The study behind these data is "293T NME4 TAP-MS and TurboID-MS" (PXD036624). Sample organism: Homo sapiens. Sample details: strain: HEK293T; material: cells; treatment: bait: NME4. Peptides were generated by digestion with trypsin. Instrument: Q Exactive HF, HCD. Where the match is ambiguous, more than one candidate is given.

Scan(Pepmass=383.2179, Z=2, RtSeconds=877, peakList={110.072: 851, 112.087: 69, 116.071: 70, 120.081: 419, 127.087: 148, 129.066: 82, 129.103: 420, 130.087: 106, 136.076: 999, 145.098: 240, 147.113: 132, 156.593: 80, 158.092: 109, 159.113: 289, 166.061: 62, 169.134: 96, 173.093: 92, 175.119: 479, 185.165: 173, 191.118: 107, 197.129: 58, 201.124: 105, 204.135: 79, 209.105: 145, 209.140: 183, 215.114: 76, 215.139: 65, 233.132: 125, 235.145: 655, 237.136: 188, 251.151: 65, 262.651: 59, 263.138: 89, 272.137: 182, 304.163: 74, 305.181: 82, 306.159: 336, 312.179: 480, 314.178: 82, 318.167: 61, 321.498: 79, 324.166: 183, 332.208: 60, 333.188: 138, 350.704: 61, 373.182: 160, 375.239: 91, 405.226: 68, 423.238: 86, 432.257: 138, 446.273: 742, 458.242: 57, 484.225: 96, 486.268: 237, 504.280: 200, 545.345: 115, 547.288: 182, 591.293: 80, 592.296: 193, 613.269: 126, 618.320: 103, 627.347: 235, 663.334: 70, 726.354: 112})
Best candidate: TFAALSR
Match confidence: 95%
Elemental formula: C34H56N10O10; Intensity explained: 21%; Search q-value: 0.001; Protein: Nyctalopin (NYX, Q9GZU5); Protein positions: 125-131; Precursor neutral mass: 764.421 Da
Fragment annotation: y4 at 446.273, y1 at 175.119, immonium F at 120.081, b5-H2O at 486.268, b5 at 504.280, b4-H2O at 373.182, y1-NH3 at 158.092, y3 at 375.239, immonium R-NH3 at 112.087